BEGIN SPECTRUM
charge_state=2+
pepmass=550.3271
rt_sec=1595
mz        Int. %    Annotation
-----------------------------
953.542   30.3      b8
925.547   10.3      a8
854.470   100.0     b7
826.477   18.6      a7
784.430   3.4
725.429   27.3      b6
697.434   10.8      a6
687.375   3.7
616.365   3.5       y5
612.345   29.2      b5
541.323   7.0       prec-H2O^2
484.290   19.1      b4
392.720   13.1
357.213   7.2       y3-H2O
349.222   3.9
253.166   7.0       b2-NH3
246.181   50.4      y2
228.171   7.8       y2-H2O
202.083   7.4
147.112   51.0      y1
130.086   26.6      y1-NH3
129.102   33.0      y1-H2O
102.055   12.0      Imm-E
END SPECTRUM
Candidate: LRVDQIEVK [firm, 99%]
Calculated monoisotopic mass: 1098.6397 Da; Matched intensity: 93%; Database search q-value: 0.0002; Observed mass: 1098.640 Da; Residues whose order the peaks leave open: L1-D4

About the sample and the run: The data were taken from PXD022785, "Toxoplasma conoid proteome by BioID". The biological source of the sample is Toxoplasma gondii RH. The sample: strain: RH Δku80 TATi; material: tachyzoites; treatment: biotin; dose: 150 µM; time: 24 h; medium: ED1 medium in human foreskin fibroblasts; extract: streptavidin pulldown. The proteins underwent trypsin digestion. Which instrument? Q Exactive.